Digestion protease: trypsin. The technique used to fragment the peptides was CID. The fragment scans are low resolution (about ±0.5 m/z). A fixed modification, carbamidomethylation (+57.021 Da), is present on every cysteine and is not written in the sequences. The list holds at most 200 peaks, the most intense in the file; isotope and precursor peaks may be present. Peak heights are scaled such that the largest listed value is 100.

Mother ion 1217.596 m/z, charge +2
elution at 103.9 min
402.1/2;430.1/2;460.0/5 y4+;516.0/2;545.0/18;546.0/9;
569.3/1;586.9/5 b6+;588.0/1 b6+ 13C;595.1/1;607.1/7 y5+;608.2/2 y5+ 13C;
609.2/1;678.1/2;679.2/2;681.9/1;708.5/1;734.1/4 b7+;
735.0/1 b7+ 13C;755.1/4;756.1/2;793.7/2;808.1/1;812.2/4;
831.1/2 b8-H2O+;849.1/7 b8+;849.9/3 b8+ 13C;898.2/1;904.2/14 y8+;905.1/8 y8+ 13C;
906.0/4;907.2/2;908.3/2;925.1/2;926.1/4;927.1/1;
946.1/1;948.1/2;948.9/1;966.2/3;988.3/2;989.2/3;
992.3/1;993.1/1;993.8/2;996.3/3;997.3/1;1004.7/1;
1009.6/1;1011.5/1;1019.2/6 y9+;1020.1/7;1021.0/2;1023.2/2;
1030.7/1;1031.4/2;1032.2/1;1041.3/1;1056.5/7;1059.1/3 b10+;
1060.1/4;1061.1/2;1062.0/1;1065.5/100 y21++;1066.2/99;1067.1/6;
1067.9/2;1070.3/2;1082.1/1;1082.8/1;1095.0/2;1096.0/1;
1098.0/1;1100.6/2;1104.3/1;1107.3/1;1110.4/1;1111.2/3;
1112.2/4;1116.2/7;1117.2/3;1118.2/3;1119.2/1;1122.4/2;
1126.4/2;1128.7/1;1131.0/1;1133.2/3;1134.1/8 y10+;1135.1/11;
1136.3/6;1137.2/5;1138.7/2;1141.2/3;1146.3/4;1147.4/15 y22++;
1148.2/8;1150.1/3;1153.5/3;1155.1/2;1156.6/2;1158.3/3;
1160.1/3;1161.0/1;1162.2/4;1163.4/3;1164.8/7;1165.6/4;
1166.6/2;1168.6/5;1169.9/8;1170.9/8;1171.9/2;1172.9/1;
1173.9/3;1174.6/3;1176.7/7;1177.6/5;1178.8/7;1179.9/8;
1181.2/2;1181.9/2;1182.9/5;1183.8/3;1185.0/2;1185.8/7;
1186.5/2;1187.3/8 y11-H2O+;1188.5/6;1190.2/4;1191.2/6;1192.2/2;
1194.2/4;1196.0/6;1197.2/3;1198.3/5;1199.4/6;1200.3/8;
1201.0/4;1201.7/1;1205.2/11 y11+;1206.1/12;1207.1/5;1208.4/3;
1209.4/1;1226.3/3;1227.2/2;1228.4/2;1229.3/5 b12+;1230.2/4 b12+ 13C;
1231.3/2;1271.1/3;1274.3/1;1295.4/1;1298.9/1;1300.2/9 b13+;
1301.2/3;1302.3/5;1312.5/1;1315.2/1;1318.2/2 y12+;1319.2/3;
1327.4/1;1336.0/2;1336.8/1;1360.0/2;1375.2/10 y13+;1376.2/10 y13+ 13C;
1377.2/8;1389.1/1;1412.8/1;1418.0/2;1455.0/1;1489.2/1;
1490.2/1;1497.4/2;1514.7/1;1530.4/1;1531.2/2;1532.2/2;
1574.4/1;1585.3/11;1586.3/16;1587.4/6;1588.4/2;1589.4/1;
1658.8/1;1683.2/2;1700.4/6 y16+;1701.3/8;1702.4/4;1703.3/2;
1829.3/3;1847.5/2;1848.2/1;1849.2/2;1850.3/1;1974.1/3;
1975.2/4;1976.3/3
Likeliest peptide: [+27.9949]-IYPGGAFDPLGLADDPEAFAELK
Probability: 45%
Alternatives: [+27.9949]-LYPGGAFDPLGLADDPEAFAELK (45%)
The sequence fits with Ile and with Leu.
Neutral mass: 2433.177 Da